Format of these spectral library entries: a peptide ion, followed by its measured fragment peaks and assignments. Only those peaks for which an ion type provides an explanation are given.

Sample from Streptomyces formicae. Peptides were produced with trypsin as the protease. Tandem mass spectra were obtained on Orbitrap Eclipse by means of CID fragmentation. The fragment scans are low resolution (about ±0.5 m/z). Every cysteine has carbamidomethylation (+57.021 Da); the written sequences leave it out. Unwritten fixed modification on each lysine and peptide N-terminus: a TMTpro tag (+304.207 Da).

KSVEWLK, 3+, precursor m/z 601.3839
369.21: 9% <b1++>
412.84: 9% <b2++>
451.31: 34% <y1+>
462.25: 26% <b3++>
526.85: 33% <b4++>
564.33: 16% <y2+>
619.86: 16% <b5++>
676.49: 39% <b6++>
750.43: 15% <y3+>
751.48: 6% <y3+ M+1>
824.61: 100% <b2+>
879.50: 15% <y4+>
880.50: 7% <y4+ M+1>
Posterior probability: 99%

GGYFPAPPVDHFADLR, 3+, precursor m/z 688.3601
288.21: 38% <y2+>
564.26: 4% <b3-H2O+>
582.32: 13% <b3+>
584.29: 100% <y10++>
668.34: 15% <y12++>
729.30: 33% <b4+>
730.30: 15% <b4+ M+1>
888.34: 42% <b14++>
897.47: 60% <b6+>
1069.48: 7% <y9+>
1166.59: 17% <y10+>
1167.55: 11% <y10+ M+1>
Posterior probability: 99%